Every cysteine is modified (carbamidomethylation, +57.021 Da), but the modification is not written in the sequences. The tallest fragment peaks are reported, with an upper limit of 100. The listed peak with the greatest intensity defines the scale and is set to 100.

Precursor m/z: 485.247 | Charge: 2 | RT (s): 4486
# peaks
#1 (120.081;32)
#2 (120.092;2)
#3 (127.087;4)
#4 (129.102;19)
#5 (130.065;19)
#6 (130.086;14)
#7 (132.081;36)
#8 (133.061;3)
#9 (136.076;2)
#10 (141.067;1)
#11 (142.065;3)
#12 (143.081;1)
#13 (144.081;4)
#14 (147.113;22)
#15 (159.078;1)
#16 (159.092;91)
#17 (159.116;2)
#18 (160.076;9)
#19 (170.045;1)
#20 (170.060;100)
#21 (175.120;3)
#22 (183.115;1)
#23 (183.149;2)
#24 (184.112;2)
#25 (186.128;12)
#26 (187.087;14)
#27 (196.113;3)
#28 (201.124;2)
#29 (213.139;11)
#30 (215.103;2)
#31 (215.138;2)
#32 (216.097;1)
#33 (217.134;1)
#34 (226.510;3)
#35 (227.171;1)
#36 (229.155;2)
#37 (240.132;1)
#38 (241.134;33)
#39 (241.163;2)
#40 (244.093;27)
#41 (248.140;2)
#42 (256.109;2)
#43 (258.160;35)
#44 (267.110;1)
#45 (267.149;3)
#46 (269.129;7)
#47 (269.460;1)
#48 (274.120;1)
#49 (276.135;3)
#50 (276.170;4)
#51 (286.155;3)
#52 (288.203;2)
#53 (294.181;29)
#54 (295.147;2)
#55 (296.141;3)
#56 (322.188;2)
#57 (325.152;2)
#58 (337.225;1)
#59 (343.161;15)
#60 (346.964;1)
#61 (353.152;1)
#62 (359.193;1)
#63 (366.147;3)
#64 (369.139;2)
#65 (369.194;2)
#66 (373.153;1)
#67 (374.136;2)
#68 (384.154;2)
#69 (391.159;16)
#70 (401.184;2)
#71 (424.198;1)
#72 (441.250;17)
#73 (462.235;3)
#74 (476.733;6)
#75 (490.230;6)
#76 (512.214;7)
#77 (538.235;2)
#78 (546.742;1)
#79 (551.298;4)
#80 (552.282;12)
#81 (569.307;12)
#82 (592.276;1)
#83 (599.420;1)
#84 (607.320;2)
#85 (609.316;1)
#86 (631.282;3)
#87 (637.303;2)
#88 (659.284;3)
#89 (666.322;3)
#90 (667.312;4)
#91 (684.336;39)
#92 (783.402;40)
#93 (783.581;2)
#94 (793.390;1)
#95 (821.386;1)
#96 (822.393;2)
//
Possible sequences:
1. WVDQFFK (0.99)
Modified residues: none
Molecular formula: C49H64N10O11
Monoisotopic mass: 968.4756 Da
Share of listed intensity explained: 57%
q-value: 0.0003
Order not shown by the fragments: none
Interpreted peaks: 120.081 imm(F), 129.102 y1-H2O, 130.086 y1-NH3, 147.113 y1, 159.092 imm(W), 215.103 int VD, 216.097 int DQ-CO, 244.093 int DQ, 248.140 int QF-CO, 258.160 a2, 276.135 int QF, 276.170 y2-H2O, 286.155 b2, 294.181 y2, 343.161 int VDQ, 391.159 int DQF, 401.184 b3, 441.250 y3, 476.733 precursor-NH3 2+, 490.230 int VDQF, 512.214 b4-NH3, 551.298 y4-H2O, 552.282 y4-NH3, 569.307 y4, 659.284 b5-NH3, 666.322 y5-H2O, 667.312 y5-NH3, 684.336 y5, 783.402 y6

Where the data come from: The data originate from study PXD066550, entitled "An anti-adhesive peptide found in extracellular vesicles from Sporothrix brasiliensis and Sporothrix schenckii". Origin (species): Sporothrix sp. The sample was digested using trypsin. Instrument used: Orbitrap Exploris 480. Fragmentation used: HCD.